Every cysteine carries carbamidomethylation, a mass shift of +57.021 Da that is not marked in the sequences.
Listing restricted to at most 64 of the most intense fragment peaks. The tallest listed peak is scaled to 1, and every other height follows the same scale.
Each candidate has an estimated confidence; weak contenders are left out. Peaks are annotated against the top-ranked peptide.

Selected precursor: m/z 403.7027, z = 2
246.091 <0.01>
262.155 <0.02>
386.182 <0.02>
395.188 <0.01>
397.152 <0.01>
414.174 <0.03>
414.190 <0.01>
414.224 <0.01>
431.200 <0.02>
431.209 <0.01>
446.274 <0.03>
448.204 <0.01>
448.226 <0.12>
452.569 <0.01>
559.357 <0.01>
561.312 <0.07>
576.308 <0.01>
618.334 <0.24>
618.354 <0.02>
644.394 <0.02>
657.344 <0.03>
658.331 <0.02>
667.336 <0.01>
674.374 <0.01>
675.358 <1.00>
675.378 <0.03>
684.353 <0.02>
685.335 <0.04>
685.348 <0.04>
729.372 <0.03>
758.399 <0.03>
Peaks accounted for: 262.155 y_2; 448.226 y_3; 561.312 y_4; 618.334 y_5; 675.358 y_6; 246.091 b_3; 431.200 y_3-17; 657.344 y_6-18; 658.331 y_6-17; 395.188 parent-17^2
Interpretation: MGGLWSR
Chance of being right: 99%
PTMs: none; Chemical formula: C35H55N11O9S; Precursor mass error: +0.4 ppm; Matched intensity: 79%; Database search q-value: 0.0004; Measured neutral mass: 805.391 Da

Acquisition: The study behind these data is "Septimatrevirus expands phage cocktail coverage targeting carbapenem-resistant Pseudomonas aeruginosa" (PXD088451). For digestion, trypsin was used. Source instrument: timsTOF HT.